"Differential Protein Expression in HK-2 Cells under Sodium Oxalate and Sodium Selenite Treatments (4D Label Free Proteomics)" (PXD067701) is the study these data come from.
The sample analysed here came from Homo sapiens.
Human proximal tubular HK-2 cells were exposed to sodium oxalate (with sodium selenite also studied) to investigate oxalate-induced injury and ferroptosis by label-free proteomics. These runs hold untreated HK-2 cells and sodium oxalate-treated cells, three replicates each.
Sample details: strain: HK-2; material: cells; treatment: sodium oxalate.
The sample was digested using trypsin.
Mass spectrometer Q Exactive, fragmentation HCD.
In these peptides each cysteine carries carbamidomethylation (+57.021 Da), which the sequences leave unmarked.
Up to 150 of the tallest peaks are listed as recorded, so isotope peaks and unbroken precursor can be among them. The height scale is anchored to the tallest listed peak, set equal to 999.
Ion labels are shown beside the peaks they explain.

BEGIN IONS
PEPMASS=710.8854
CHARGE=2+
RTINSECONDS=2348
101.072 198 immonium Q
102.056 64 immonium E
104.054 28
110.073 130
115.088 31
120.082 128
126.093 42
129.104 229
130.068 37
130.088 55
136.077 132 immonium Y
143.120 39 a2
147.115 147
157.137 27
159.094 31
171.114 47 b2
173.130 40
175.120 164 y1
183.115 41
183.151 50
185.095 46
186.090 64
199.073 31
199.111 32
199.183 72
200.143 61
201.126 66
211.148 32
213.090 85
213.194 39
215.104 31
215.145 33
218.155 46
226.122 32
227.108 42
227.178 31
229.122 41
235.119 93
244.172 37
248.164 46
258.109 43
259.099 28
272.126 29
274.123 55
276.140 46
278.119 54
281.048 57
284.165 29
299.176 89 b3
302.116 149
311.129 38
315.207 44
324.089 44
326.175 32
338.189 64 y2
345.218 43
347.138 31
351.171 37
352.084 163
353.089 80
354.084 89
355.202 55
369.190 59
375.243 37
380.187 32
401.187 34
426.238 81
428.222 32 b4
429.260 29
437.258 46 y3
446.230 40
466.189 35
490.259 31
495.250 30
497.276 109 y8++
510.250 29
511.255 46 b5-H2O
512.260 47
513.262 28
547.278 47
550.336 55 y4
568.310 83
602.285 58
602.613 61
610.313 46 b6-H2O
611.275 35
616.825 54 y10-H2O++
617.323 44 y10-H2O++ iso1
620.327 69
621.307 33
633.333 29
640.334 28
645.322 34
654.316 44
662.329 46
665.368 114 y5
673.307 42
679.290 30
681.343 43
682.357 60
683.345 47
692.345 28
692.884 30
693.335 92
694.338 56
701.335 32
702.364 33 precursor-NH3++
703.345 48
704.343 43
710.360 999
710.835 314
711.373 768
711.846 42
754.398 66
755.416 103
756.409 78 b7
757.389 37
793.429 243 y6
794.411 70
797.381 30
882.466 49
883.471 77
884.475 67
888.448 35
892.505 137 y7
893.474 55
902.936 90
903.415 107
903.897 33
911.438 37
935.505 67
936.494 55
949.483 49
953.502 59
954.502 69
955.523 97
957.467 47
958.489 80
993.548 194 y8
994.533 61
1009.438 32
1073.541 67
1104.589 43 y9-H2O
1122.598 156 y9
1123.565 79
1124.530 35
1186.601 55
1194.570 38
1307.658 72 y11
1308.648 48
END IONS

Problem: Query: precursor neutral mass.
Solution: Taking the proton mass 1.00728 off the m/z and then multiplying by 2 gives 1419.756 Da.

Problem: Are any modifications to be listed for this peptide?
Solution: No, none to report.

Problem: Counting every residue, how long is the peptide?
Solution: The peptide has 12 residues.

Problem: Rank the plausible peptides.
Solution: IGQETVQDIVYR
How sure: 99%
Also possible: none close

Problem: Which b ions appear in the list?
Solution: b2, b3, b4 and b7.